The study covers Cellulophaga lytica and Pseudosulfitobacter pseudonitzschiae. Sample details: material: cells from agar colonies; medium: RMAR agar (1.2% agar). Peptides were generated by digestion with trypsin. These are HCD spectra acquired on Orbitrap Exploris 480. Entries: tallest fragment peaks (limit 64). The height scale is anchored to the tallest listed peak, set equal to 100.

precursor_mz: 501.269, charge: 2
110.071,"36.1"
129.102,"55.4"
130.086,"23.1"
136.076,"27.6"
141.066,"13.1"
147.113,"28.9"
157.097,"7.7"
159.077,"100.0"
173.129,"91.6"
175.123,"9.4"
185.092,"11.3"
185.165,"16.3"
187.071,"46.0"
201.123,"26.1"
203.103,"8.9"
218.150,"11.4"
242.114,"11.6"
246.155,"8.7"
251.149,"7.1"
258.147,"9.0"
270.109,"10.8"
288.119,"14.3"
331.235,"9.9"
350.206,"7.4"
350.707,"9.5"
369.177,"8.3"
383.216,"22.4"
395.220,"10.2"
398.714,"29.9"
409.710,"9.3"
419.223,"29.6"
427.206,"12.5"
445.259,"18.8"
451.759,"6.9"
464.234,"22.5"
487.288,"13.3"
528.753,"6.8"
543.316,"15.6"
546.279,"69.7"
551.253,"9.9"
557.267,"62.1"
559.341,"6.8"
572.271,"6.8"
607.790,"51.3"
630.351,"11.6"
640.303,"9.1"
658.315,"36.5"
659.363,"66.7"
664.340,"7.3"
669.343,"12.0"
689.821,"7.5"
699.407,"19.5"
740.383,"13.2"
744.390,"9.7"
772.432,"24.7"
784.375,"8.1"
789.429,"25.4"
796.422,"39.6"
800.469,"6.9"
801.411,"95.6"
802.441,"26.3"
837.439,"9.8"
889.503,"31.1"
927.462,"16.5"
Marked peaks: y1 +K 147.113, y3 +AL 331.235, y5 +PD 543.316, y6 +S 630.351, y7 +N 744.390, y8 +G 801.411, b2 +SL 201.123, b3 +G 258.147, y1-H2O 129.102, y1-NH3 130.086, y8-NH3 784.375, a2 173.129
Candidate peptides:
1) SLGNSPDALK (0.99)
Chemical formula: C42H72N12O16
Matched intensity: 26%
Bond coverage: 6 of 9
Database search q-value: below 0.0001
Residues whose order the peaks leave open: S1-L2, P6-D7, A8-L9